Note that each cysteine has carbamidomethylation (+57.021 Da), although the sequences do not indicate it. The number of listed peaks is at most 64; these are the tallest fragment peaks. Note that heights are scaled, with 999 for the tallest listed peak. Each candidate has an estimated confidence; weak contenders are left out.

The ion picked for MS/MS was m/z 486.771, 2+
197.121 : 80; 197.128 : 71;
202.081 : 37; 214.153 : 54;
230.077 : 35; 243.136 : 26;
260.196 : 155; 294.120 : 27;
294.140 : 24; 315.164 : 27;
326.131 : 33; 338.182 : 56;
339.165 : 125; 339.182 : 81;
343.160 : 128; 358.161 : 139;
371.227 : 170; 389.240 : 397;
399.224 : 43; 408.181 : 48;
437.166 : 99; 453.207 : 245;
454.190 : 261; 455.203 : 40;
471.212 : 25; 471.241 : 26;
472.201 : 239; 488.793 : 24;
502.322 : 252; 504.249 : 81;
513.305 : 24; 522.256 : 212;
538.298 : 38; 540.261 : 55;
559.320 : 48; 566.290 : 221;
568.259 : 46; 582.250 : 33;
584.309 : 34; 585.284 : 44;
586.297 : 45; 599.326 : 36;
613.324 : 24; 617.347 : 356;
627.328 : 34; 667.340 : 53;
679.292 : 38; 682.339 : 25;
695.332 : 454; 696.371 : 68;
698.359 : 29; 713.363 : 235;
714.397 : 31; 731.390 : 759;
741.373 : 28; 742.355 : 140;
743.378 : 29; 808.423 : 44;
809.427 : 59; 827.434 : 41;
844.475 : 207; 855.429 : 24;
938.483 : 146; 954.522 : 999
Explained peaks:
m/z 260.196: y2 +LK
m/z 389.240: y3 +E
m/z 502.322: y4 +I
m/z 617.347: y5 +D
m/z 731.390: y6 +N
m/z 844.475: y7 +L
m/z 371.227: y3-H2O
m/z 338.182: b3-H2O
m/z 339.165: b3-NH3
m/z 453.207: b4-H2O
m/z 454.190: b4-NH3
m/z 566.290: b5-H2O
m/z 695.332: b6-H2O
m/z 808.423: b7-H2O
m/z 214.153: a2
m/z 202.081: internal ND-CO
m/z 230.077: internal ND
m/z 343.160: internal LND
m/z 358.161: internal DIE
m/z 471.241: internal DIEL
m/z 472.201: internal NDIE
ID: QLNDIELK
Reliability: 99%
Mods: none
Molecular formula: C42H73N11O15
Calculated mass: 971.5288 Da
Share of listed intensity explained: 57%
Bonds covered: 6 of 7
Protein match: Vacuolar membrane protein PEP3 (PEP3, P27801)
Taxon: Saccharomyces cerevisiae
Observed mass: 971.527 Da
Stretches of unproven order: L7-K8

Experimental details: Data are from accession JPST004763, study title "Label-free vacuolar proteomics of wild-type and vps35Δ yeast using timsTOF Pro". Source species: Saccharomyces cerevisiae. Sample conditions: strain: BY4741; material: isolated vacuoles; genotype: vps35 deletion; time: stationary phase. enzyme=trypsin. MS instrument: timsTOF Pro.